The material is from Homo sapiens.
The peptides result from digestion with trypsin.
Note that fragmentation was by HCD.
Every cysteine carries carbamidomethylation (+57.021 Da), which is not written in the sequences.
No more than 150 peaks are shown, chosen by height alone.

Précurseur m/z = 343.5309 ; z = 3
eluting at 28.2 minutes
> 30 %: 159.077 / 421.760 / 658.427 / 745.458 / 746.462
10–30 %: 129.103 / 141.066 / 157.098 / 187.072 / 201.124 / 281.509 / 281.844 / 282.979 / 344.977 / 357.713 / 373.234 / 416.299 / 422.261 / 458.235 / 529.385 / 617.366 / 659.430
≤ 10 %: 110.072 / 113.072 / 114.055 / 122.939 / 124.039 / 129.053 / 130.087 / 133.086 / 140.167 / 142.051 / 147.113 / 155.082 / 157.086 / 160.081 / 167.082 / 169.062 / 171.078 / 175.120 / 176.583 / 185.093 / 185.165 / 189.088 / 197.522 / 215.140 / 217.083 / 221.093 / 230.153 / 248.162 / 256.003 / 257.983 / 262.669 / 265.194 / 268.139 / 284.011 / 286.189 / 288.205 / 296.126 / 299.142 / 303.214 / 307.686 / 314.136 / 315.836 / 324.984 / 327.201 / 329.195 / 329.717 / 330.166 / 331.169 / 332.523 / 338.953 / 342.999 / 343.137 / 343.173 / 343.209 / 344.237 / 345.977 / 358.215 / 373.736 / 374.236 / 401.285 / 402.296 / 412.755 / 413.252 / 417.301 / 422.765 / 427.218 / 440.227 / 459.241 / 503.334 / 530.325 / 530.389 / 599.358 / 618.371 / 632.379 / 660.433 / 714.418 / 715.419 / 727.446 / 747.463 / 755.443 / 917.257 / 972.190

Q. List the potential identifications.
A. DAPSELLRK
Confidence: 99%

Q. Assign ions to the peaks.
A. a2 at 159.077 | y6 at 745.458 | y7++ at 421.760 | y6 13C at 746.462 | y5 at 658.427 | y4 at 529.385 | y7++ 13C at 422.261 | b2 at 187.072 | y6++ at 373.234 | y7+++ at 281.509 | internal PS-CO at 157.098 | y3 at 416.299 | y7+++ 13C at 281.844 | y1-H2O at 129.103 | y5 13C at 659.430 | internal PS at 185.093 | y7++ 13C2 at 422.765 | y4 13C at 530.389 | y6++ 13C at 373.736 | y1 at 147.113 | internal SE at 217.083 | y6-H2O at 727.446 | internal PSE-H2O at 296.126 | a2 13C at 160.081 | internal PS-H2O at 167.082 | y2 at 303.214 | y1-NH3 at 130.087 | internal SE-CO at 189.088 | y6 13C2 at 747.463 | internal PSE at 314.136 | y5++ at 329.717 | y5 13C2 at 660.433 | y3 13C at 417.301 | internal PSEL at 427.218 | y4++ at 265.194 | internal SEL at 330.166 | y7-H2O++ at 412.755 | y2-NH3 at 286.189 | y6++ 13C2 at 374.236 | b2-H2O at 169.062